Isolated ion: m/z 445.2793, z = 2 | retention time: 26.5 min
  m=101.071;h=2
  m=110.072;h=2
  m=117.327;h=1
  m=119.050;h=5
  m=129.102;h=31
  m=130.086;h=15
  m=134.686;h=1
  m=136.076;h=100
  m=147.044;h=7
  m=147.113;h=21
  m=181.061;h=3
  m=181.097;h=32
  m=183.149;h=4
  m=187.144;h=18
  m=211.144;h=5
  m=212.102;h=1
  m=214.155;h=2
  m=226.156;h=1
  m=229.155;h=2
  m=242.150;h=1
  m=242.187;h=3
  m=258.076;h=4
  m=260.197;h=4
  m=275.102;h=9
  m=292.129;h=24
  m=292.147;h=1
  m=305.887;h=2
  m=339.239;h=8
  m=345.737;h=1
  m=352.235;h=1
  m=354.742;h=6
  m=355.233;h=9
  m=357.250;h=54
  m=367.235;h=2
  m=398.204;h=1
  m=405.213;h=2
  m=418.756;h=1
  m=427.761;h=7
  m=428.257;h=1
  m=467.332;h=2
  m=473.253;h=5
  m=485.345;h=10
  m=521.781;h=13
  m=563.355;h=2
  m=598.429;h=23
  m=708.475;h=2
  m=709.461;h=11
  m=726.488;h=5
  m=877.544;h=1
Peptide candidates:
1. YQIKPLK	almost certain, 99%
Error: +0.9 ppm
Backbone bonds with an ion: 6 of 6
Species: Homo sapiens
Neutral mass: 888.544 Da
Residues whose order the peaks leave open: none
Annotated peaks: 147.113 y1, 260.197 y2, 357.250 y3, 485.345 y4, 598.429 y5, 726.488 y6, 292.129 b2, 405.213 b3, 129.102 y1-H2O, 130.086 y1-NH3, 242.187 y2-H2O, 339.239 y3-H2O, 467.332 y4-H2O, 709.461 y6-NH3, 355.233 y6-NH3++, 275.102 b2-NH3, 183.149 internal PL-CO, 211.144 internal PL, 214.155 internal QI-CO, 226.156 internal KP, 242.150 internal QI, 101.071 imm. Q, 136.076 imm. Y

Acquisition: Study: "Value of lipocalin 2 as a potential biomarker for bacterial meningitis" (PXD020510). This sample is of Homo sapiens origin. Protease: trypsin. Instrument | Q Exactive HF.